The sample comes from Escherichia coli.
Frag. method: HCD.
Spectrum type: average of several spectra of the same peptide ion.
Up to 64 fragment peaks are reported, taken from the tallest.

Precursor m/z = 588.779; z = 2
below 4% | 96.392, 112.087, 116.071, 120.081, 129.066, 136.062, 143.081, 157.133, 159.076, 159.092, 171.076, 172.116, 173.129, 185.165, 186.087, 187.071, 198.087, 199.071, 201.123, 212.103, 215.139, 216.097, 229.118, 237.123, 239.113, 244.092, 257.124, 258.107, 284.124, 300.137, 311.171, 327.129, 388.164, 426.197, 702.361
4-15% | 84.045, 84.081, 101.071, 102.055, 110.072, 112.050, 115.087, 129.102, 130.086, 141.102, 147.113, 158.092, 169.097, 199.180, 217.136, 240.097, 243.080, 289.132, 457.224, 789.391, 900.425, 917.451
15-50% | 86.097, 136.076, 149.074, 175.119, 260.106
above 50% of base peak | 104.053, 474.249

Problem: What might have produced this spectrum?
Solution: MQQSIDPAMR 99%

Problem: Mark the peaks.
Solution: immonium Q-NH3 at 84.045, immonium L/I at 86.097, immonium Q at 101.071, immonium M at 104.053, immonium R-NH3 at 112.087, internal PA-CO at 141.102, y1-NH3 at 158.092, internal PA at 169.097, internal SI-CO at 173.129, y1 at 175.119, internal QS-H2O at 198.087, internal SI at 201.123, internal QS at 216.097, internal ID at 229.118, b2-NH3 at 243.080, internal QQ at 257.124, b2 at 260.106, internal DPA at 284.124, y2-NH3 at 289.132, internal PAM at 300.137, b3 at 388.164, y4-NH3 at 457.224, y4 at 474.249, y6 at 702.361, y7 at 789.391, y8-NH3 at 900.425, y8 at 917.451

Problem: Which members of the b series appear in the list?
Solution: b2 and b3.

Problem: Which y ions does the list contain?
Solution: y1, y4, y6, y7 and y8.

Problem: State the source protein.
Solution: Heme exporter protein C (ccmC, P0ABM1), residues 190 to 199.